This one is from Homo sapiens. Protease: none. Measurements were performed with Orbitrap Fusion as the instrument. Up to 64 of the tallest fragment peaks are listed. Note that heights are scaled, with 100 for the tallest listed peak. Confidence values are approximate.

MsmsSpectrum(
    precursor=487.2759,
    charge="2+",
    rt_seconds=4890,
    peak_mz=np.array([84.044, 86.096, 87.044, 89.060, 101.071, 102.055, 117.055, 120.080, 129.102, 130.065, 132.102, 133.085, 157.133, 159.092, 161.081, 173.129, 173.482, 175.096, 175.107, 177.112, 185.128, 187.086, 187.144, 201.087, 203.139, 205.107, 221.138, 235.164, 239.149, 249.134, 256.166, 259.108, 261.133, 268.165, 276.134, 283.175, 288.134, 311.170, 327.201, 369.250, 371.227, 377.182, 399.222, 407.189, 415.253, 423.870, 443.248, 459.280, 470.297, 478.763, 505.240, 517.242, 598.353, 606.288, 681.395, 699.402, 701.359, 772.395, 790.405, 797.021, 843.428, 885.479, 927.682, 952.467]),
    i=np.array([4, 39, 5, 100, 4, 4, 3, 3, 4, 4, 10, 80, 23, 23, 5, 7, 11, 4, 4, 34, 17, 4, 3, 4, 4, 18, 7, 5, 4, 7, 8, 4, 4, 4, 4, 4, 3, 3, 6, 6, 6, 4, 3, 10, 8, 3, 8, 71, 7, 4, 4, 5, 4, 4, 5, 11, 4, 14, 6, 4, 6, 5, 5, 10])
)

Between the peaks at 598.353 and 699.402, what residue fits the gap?
The residue mass of threonine (T) is 101.048, which matches the gap of 101.049.

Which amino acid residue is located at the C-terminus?
Alanine (A)

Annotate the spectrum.
84.044 [immonium Q-NH3]; 86.096 [immonium L/I]; 101.071 [immonium Q]; 157.133 [a2]; 159.092 [immonium W]; 185.128 [b2]; 256.166 [b3]; 369.250 [b4]; 470.297 [b5]; 478.763 [prec-NH3++]; 517.242 [internal TQTW]; 598.353 [b6]; 681.395 [b7-H2O]; 699.402 [b7]; 701.359 [y6-NH3]; 772.395 [y7-NH3]; 885.479 [b8]

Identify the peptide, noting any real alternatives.
ALALTQTWA-[Amidated] (high, 98%)

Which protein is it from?
HLA class I histocompatibility antigen, A alpha chain (HLA-A, P04439), residues 16 to 24; number of other genes with the same peptide: 2.

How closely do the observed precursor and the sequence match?
The mass error is -2.1 ppm, as the calculated m/z is 487.2769.

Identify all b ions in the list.
b2, b3, b4, b5, b6, b7 and b8.

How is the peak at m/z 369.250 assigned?
m/z 369.250 represents b4, namely the first 4 residues (ALAL), charge 1+.